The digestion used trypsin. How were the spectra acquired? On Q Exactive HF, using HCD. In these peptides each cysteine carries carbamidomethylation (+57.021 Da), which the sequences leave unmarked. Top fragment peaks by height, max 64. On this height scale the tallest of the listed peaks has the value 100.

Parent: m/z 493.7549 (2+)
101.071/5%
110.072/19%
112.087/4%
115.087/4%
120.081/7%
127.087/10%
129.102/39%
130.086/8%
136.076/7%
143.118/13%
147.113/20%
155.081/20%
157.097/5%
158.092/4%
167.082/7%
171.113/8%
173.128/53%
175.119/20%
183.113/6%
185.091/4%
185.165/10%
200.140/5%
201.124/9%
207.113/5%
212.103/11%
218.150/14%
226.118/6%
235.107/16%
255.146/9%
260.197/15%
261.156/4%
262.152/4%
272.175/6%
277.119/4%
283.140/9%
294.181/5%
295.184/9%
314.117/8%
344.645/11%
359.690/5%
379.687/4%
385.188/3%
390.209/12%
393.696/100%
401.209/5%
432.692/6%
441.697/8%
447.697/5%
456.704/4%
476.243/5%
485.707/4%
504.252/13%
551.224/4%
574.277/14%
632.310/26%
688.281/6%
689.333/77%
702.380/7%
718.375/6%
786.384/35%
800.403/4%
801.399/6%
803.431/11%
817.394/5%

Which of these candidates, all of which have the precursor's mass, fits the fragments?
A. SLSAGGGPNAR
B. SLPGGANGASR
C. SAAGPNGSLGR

Select B (SLPGGANGASR).

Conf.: 99%
Peaks accounted for: 393.70 y9^2, 689.33 y8, 173.13 a2, 786.38 y9, 632.31 y7, 175.12 y1, 155.08 internal-PG, 504.25 y5, 390.21 y4, 212.10 internal-PGG, 127.09 internal-PG-28, 201.12 b2, 283.14 internal-PGGA, 183.11 b2-18, 158.09 y1-17, 112.09 R-17 immonium, 262.15 y2